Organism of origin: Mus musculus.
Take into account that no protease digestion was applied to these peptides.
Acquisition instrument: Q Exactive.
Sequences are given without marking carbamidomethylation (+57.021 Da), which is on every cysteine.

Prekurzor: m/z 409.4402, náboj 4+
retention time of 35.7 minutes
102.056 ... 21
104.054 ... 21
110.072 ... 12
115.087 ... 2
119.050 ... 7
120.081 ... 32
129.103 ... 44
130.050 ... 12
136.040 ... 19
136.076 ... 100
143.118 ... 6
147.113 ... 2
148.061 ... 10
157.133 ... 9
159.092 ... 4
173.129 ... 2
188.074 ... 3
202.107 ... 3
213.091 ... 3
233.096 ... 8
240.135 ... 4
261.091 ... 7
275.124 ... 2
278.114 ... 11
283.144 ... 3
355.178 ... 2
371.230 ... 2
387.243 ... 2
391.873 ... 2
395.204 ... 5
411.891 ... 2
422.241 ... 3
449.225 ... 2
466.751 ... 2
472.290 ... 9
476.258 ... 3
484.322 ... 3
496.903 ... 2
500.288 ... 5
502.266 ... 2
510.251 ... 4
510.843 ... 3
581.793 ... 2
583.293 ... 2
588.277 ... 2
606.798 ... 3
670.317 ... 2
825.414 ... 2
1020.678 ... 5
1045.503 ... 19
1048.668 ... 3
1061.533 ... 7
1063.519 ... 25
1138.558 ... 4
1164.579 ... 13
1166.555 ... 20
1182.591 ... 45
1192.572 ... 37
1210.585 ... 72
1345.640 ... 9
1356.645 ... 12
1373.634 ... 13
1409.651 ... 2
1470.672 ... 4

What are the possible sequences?
MEKIWHHTFYNE, probability 0.98

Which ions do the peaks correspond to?
y1	148.061
b2	261.091
b4	502.266
b6	825.414
b8	1063.519
b8+++	355.178
b9	1210.585
b10	1373.634
y1-H2O	130.050
b8-H2O	1045.503
b9-H2O	1192.572
b10-NH3	1356.645
b11-NH3	1470.672
a2	233.096
a9	1182.591
int(HH)	275.124
int(YN)	278.114
int(EKI)	371.230
imm. E	102.056
imm. M	104.054
imm. H	110.072
imm. F	120.081
imm. Y	136.076
imm. W	159.092